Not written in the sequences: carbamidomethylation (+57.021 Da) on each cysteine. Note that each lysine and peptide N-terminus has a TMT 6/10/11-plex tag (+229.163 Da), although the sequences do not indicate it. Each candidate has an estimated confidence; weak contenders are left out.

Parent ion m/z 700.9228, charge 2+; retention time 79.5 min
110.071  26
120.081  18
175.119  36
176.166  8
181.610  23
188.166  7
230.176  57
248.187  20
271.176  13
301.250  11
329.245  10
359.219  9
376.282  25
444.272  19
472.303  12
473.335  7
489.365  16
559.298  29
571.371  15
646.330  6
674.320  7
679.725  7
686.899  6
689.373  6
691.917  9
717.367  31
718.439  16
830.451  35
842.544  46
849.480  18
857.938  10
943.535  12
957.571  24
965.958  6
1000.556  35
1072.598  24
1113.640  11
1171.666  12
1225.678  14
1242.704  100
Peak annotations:
| m/z | ion |
|---|---|
| 842.544 | y(8)+ |
| 175.119 | y(1)+ |
| 830.451 | b(6)+ |
| 1000.556 | b(8)+ |
| 717.367 | b(5)+ |
| 559.298 | b(3)+ |
| 957.571 | y(9)+ |
| 1072.598 | y(10)+ |
| 444.272 | b(2)+ |
| 271.176 | y(2)-NH3+ |
| 943.535 | b(7)+ |
| 1113.640 | b(9)+ |
| 301.250 | a(1)+ |
| 329.245 | b(1)+ |
| 691.917 | p-H2O++ |
| 646.330 | b(4)+ |
| 689.373 | a(5)+ |
First choice: VDDSAIIGIIR
Conf.: confident, 99%
Modifications: only the fixed ones
Chemical formula: C59[13C]4H110N15[15N]O19
Monoisotopic mass: 1399.8238 Da
Precursor error: +5.2 ppm
Share of listed intensity explained: 45%
Bonds covered: 10 of 10
From protein: Lon protease (lon, P0A9M0)
Residues: 523-533
Precursor neutral mass: 1399.831 Da
Peptide ends: one end was not made by the enzyme
Stretches of unproven order: none

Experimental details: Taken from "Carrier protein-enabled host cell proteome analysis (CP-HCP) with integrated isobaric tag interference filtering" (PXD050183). Taxonomy: Escherichia coli. Sample details: strain: DH5-alpha; material: cell lysate digest; medium: LB broth. enzyme=trypsin. Fragmentation was carried out by HCD, with Orbitrap Fusion as the instrument.